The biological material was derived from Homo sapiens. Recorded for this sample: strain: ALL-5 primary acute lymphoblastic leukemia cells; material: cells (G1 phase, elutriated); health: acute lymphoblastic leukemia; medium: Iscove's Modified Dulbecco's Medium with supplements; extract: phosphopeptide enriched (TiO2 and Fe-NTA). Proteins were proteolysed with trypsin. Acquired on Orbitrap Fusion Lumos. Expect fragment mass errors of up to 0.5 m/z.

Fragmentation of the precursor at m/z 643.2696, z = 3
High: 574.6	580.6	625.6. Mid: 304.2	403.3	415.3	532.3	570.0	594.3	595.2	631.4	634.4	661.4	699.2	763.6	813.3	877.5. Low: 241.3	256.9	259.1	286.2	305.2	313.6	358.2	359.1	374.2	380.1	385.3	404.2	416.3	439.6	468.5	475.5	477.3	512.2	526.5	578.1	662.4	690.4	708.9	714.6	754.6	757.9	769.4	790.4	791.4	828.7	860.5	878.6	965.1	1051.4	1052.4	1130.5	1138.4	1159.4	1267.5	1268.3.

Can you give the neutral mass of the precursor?
1926.787 Da [(m/z − 1.00728) × 3].

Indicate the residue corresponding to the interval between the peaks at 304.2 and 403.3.
The spacing comes out at 99.1. That corresponds to valine (V), residue mass 99.1.

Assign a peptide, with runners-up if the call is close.
(+229.16)-QGPPC(+57.02)S(+79.97)DSEEEVER
Confidence in the match: firm

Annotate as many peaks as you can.
y(2)+ = 304.2, b(1)+ = 358.2, b(1)+ M+1 = 359.1, y(3)-H2O+ = 385.3, y(3)+ = 403.3, y(3)+ M+1 = 404.2, b(2)+ = 415.3, b(2)+ M+1 = 416.3, b(7)-H3PO4++ = 477.3, b(7)++ = 526.5, y(4)+ = 532.3, b(8)++ = 570.0, y(9)++ = 580.6, b(9)-H2O++ = 625.6, b(9)++ = 634.4, y(5)+ = 661.4, y(5)+ M+1 = 662.4, b(10)++ = 699.2, b(11)++ or b(12)-H3PO4++ = 763.6, b(5)+ = 769.4, y(6)+ = 790.4, y(6)+ M+1 = 791.4, b(12)++ = 813.3, b(13)-H3PO4++ = 828.7, b(13)++ or y(7)+ = 877.5, b(7)+ = 1051.4, b(7)+ M+1 = 1052.4, y(9)+ = 1159.4, b(9)+ = 1267.5, b(9)+ M+1 = 1268.3

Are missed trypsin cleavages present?
Missed sites: 0.

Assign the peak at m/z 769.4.
m/z 769.4 is assigned as b(5)+, that is, the first 5 residues (QGPPC), charge 1+.

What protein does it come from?
Ribosomal RNA-processing protein 8 (RRP8, O43159), residues 99 to 112.